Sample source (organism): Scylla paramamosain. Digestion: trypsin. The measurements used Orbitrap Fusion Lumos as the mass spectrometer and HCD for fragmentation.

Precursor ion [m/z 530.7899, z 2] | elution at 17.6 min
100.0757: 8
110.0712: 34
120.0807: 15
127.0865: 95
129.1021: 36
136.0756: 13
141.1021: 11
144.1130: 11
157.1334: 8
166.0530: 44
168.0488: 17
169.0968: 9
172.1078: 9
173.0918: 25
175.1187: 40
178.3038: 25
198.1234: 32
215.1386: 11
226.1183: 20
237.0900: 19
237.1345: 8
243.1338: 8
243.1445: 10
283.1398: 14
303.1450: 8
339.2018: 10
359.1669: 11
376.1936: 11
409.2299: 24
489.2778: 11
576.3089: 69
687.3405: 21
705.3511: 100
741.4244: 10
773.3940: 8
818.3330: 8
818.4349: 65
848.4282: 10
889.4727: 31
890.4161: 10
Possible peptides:
1. [Carbamyl]-KAIESINSR, 0.55
2. K[Carbamyl]AIESINSR, 0.30
The peaks do not settle the modification site.
Species: Scylla paramamosain; Observed mass: 1059.565 Da
Annotated peaks, taking the likeliest candidate: {"144.1130": "a(1)", "172.1078": "b(1)", "175.1187": "y(1)", "215.1386": "internal IE-CO", "226.1183": "b(2)-NH3", "243.1338": "internal IE", "243.1445": "b(2)", "339.2018": "b(3)-NH3", "359.1669": "y(3)-NH3", "376.1936": "y(3)", "489.2778": "y(4)", "576.3089": "y(5)", "687.3405": "y(6)-H2O", "705.3511": "y(6)", "818.4349": "y(7)", "889.4727": "y(8)"}